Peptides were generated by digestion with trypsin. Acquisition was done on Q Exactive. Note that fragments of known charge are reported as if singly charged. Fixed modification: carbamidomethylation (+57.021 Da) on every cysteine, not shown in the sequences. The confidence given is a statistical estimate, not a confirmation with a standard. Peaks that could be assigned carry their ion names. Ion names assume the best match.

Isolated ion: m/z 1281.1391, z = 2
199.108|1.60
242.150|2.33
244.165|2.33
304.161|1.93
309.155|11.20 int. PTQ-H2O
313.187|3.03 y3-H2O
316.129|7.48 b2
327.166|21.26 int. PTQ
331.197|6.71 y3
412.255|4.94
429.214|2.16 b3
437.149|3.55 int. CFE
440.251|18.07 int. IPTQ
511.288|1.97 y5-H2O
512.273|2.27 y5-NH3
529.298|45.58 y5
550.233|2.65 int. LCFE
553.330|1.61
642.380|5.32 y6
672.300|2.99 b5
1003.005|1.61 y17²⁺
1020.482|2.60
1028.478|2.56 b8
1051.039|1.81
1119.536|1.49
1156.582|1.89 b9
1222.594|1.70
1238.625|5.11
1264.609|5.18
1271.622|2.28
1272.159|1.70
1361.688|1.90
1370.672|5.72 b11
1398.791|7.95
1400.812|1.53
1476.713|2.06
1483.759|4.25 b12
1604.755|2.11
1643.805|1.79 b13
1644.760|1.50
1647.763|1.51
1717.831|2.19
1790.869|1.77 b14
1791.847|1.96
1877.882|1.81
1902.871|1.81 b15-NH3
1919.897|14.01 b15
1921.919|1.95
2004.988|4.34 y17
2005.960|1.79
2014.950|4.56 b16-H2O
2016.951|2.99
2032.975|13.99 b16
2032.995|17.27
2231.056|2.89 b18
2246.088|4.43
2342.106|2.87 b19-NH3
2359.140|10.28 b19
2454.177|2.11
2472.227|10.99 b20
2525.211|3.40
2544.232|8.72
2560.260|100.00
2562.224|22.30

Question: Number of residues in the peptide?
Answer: Length: 21 residues.

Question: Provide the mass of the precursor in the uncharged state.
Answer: Computed: 2560.264 Da. Method: (m/z − 1.00728) × 2.

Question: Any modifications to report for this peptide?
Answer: No, nothing to report.

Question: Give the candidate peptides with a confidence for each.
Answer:
* WEIQDNKNKDVLCFEIPTQIA 0.99

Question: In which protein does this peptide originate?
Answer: Niemann-Pick type C2 sterol transporter 1 (npc2-1, A0A977T6V9), residues 131 to 151 (other genes whose proteins hold it: 1).

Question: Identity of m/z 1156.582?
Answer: m/z 1156.582 represents b9, namely the first 9 residues (WEIQDNKNK), charge 1+.